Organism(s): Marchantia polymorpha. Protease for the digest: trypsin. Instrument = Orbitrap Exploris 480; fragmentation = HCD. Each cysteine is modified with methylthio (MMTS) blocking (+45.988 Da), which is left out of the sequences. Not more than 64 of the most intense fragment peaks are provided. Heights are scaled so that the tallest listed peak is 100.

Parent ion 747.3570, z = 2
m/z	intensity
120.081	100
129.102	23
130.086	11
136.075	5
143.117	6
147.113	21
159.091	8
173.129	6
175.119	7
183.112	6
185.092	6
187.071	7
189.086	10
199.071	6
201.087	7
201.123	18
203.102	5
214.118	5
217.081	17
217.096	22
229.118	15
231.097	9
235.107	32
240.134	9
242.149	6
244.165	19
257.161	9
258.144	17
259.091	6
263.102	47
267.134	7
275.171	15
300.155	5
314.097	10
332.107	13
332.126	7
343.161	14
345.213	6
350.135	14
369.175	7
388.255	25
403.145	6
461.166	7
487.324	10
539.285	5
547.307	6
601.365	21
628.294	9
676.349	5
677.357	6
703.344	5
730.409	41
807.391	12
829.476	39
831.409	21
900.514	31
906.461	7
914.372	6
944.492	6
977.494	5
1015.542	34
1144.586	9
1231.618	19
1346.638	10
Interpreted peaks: 147.113 is y1 | 275.171 is y2 | 388.255 is y3 | 487.324 is y4 | 601.365 is y5 | 730.409 is y6 | 829.476 is y7 | 900.514 is y8 | 1015.542 is y9 | 1144.586 is y10 | 1231.618 is y11 | 1346.638 is y12 | 263.102 is b2 | 350.135 is b3 | 129.102 is y1-H2O | 130.086 is y1-NH3 | 257.161 is y2-H2O | 258.144 is y2-NH3 | 332.126 is b3-H2O | 461.166 is b4-H2O | 235.107 is a2 | 187.071 is internal DA | 189.086 is internal SE-CO | 199.071 is internal SE-H2O | 201.123 is internal VE-CO | 214.118 is internal NV | 217.081 is internal SE | 229.118 is internal VE | 242.149 is internal LQ | 300.155 is internal AVE | 314.097 is internal DSE-H2O | 332.107 is internal DSE | 343.161 is internal VEN | 403.145 is internal SEDA | 120.081 is Imm-F
Candidate peptides:
  FDSEDAVENVLQK, confident
Calculated mass: 1492.7046 Da
Mass error: -3.4 ppm
Cleavages seen: 12 of 12
Taxon: Marchantia polymorpha